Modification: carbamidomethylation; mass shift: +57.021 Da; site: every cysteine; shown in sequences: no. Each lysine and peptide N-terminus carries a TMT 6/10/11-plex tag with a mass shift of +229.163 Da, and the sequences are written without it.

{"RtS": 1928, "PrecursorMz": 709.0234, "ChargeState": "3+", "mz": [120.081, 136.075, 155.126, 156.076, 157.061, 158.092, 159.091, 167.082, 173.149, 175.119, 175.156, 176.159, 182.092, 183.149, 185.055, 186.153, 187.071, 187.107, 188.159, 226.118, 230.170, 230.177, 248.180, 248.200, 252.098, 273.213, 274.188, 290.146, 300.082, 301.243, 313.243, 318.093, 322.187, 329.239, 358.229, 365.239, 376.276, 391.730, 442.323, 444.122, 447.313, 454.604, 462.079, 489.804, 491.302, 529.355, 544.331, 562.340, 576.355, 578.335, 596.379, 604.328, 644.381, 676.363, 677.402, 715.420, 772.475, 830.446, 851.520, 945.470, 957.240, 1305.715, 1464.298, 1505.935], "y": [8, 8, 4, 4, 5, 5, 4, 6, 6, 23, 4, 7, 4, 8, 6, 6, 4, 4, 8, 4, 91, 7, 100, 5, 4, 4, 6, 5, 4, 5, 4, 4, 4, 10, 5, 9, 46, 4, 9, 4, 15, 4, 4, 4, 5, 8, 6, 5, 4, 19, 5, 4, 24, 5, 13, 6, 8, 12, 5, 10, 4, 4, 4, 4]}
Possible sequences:
1) VISDADDSDSDVVSDK, very strong
PTMs: only the fixed ones
Formula: C82[13C]8H147N19[15N]2O37
Precursor mass error: +0.4 ppm
Matched intensity: 42%
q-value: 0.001
Protein: Protein IWS1 homolog (Iws1, Q3SWT4)
Residues: 358-373
Stretches of unproven order: S8-V12
What each peak is: 376.276 (y1) | 491.302 (y2) | 578.335 (y3) | 677.402 (y4) | 329.239 (b1) | 442.323 (b2) | 529.355 (b3) | 644.381 (b4) | 715.420 (b5) | 830.446 (b6) | 945.470 (b7) | 301.243 (a1) | 300.082 (int(DDS-H2O)) | 318.093 (int(DDS)) | 230.170 (tag ion)

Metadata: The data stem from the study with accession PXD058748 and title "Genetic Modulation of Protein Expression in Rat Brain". Organism: Rattus norvegicus. Conditions of this sample: material: whole brain. Proteins were cut into peptides with trypsin. Fragmentation was carried out by HCD, with Orbitrap Fusion as the instrument.